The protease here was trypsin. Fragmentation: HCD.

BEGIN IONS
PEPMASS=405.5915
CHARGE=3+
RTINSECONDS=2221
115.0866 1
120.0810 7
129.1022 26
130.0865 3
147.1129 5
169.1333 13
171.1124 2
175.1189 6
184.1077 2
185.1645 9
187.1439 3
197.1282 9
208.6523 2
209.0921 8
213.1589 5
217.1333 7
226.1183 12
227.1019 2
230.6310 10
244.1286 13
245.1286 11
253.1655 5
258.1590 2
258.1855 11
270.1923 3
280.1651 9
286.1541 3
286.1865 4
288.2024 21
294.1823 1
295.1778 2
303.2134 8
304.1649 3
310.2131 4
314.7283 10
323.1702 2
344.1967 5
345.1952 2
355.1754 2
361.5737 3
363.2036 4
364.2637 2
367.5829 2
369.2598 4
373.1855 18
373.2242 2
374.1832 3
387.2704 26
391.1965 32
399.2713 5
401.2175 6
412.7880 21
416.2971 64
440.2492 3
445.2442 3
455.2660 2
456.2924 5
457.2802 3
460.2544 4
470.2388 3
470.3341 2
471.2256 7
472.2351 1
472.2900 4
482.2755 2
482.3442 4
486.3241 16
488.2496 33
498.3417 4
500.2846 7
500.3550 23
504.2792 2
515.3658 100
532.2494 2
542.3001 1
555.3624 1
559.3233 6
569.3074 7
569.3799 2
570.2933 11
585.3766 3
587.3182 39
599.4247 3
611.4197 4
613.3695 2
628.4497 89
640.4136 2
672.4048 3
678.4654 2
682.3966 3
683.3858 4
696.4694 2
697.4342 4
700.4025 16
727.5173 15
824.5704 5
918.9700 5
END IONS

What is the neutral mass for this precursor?
1213.753 Da, found by subtracting 1.00728 from the m/z and multiplying the difference by 3.

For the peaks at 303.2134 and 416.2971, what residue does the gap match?
The gap comes to 113.0837. The residue that fits is leucine or isoleucine (L/I), residue mass 113.0841.

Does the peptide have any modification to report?
Nope.

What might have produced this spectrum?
{"DKFPVLVLRK": "near certain, 99%"}

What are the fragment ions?
120.0810,immonium F
129.1022,y1-H2O
130.0865,y1-NH3
147.1129,y1
169.1333,int PV-CO
185.1645,int VL-CO
197.1282,int PV
208.6523,y3++
213.1589,int VL
217.1333,int FP-CO
226.1183,b2-H2O
227.1019,b2-NH3
244.1286,b2
245.1286,int FP
258.1855,y4++
270.1923,int LR
286.1865,y2-NH3
303.2134,y2
310.2131,int PVL
314.7283,y5++
344.1967,int FPV
363.2036,a3
364.2637,y6++
369.2598,int VLR
373.1855,b3-H2O
373.2242,int KFP
391.1965,b3
399.2713,y3-NH3
412.7880,y7++
416.2971,y3
457.2802,int FPVL
460.2544,a4
470.2388,b4-H2O
471.2256,b4-NH3
472.2900,int KFPV
482.3442,int LVLR
486.3241,y8++
488.2496,b4
498.3417,y4-NH3
515.3658,y4
559.3233,a5
569.3074,b5-H2O
570.2933,b5-NH3
587.3182,b5
611.4197,y5-NH3
628.4497,y5
672.4048,a6
678.4654,int PVLVLR
682.3966,b6-H2O
700.4025,b6
727.5173,y6
824.5704,y7

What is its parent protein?
Protocadherin alpha-10 (PCDHA10, Q9Y5I2), residues 188 to 197.